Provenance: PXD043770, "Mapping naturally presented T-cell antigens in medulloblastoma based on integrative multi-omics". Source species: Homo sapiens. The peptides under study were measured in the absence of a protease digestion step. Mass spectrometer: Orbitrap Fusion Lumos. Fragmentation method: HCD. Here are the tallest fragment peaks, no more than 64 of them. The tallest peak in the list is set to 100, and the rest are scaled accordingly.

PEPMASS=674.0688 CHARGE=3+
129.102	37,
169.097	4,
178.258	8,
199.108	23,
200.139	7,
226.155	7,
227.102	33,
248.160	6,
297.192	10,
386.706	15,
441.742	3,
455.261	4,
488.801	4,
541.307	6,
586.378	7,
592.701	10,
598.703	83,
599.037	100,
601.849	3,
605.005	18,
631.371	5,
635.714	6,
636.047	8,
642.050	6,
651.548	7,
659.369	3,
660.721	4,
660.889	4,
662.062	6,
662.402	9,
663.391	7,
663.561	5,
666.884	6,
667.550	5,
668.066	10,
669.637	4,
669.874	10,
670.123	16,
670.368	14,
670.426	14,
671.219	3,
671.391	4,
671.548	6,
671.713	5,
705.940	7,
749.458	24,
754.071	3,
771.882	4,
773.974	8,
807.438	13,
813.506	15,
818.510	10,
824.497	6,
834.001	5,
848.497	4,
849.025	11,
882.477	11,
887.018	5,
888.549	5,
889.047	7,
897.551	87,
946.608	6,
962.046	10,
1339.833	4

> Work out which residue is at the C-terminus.
Lysine, i.e. K.

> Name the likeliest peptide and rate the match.
PEPAKSAPAPKKGSKKAVTK
Chance of being right: 0.99
Also possible: none in contention

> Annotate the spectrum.
y1-H2O 129.102
a2 199.108
b2 227.102
y2 248.160
internal PAK 297.192
internal PAKSA 455.261
y11++ 586.378
y18+++ 598.703
y18+++ isotope 599.037
b12++ 601.849
precursor-H2O+++ 668.066
y13++ 670.426
y14++ 705.940
y15++ 749.458
y16++ 813.506
y8 818.510
y17++ 849.025
b18++ 887.018
y18-H2O++ 888.549
y18-NH3++ 889.047
y18++ 897.551
y9 946.608
y13 1339.833